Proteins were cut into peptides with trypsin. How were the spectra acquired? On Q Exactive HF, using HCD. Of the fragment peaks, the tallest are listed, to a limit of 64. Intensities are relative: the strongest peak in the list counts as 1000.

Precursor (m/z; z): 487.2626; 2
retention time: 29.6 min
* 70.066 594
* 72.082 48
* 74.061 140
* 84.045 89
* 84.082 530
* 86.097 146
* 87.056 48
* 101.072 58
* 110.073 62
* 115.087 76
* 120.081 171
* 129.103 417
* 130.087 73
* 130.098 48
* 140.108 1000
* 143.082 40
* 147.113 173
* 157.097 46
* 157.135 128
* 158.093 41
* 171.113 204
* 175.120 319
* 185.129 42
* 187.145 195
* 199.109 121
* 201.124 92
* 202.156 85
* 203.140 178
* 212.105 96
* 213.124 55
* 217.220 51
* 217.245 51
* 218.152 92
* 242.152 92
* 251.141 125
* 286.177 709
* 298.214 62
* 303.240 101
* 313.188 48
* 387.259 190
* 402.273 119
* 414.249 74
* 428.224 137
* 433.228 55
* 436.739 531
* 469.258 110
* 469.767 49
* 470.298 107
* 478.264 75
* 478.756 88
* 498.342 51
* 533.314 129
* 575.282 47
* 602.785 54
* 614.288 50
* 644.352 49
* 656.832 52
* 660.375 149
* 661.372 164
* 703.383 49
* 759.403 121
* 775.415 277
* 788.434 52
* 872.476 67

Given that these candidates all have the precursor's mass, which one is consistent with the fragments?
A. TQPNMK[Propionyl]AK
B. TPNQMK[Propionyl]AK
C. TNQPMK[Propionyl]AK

TPNQMK[Propionyl]AK, labeled B. Matching the b and y ions to the spectrum gives 6 for A, 9 for B and 6 for C.

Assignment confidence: 0.90
Marked peaks: y1 = 147.113, y2 = 218.152, y3 = 402.273, y4 = 533.314, y5 = 661.372, y6 = 775.415, y7 = 872.476, y7++ = 436.739, b2 = 199.109, y1-H2O = 129.103, y1-NH3 = 130.087, y2-NH3 = 201.124, y5-NH3 = 644.352, y7-NH3++ = 428.224, a1 = 74.061, a2 = 171.113, precursor-H2O++ = 478.264, precursor-NH3++ = 478.756, immonium P = 70.066, immonium Q-NH3 = 84.045, immonium K-NH3 = 84.082, immonium N = 87.056, immonium Q = 101.072